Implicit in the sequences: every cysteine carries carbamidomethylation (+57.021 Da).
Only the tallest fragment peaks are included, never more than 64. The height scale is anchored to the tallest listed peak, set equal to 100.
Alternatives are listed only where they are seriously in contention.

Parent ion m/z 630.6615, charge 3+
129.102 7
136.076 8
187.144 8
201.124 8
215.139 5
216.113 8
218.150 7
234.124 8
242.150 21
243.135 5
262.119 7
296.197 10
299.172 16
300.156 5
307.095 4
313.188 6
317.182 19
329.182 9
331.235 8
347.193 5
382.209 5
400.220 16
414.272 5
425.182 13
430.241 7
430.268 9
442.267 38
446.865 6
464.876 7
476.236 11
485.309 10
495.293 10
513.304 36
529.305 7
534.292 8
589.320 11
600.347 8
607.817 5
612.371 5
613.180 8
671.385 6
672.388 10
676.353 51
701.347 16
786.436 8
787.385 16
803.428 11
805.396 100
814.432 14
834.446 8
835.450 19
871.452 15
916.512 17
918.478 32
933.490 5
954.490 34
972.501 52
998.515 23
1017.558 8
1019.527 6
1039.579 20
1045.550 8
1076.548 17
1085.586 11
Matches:
* KKVDDDLGTIESLEEAK, very strong
PTMs: none
Formula: C80H136N20O32
Matched intensity: 51%
Backbone bonds with an ion: 11 of 16
Protein match: Myosin-10 (MYH10, P35580)
Protein positions: 1378-1394
Measured neutral mass: 1888.963 Da
Residues the ladder does not order: V3-D6, A16-K17
Annotation:
129.102	b2^2+
187.144	internal-TI-CO
201.124	y2-NH3
215.139	internal-TI
218.150	y2
243.135	internal-IE
329.182	y3-H2O
347.193	y3
476.236	y4
534.292	b10-H2O^2+
589.320	y5
607.817	b11^2+
676.353	y6
701.347	b6
786.436	a7
787.385	y7-H2O
805.396	y7
814.432	b7
871.452	b8
918.478	y8
954.490	b9-H2O
972.501	b9
1019.527	y9
1076.548	y10
1085.586	b10

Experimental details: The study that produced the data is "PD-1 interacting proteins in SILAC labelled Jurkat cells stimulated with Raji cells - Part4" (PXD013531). The sample under study is from Homo sapiens. The proteins had been digested by trypsin. Acquisition instrument: Orbitrap Fusion Lumos. Processing: isotope clusters collapsed and converted to charge 1; other peaks left as measured.